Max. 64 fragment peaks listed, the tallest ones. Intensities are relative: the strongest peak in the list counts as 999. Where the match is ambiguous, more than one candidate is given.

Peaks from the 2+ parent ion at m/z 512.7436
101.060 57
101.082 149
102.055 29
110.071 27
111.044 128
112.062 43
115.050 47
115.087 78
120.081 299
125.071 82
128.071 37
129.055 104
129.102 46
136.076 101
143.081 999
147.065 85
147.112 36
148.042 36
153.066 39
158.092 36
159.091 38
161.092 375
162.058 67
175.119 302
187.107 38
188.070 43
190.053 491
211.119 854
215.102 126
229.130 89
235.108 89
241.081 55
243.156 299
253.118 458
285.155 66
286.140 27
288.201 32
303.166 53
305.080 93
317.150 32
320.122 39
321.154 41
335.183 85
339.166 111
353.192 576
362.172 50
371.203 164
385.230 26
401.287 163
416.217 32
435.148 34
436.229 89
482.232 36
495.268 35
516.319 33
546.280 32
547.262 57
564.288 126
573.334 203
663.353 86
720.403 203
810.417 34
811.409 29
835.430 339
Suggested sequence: [Acetyl]-M[Oxidation]DFGDLLR - 0.99
PTMs: acetylation on the N-terminus and oxidation on M1
Formula: C44H69N11O15S
Theoretical neutral mass: 1023.4695 Da
Precursor error: +3.0 ppm
Share of listed intensity explained: 28%
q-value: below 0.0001
Assignments:
175.12	y1
288.20	y2
401.29	y3
516.32	y4
573.33	y5
720.40	y6
835.43	y7
190.05	b1
305.08	b2
158.09	y1-NH3
241.08	b2-CH4SO
162.06	a1
286.14	internal GDL
320.12	internal DFG
435.15	internal DFGD
120.08	imm(F)

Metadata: The sample was prepared from Drosophila melanogaster. The protein sample was treated with trypsin for digestion. Fragmentation was carried out by HCD, with Q Exactive as the instrument.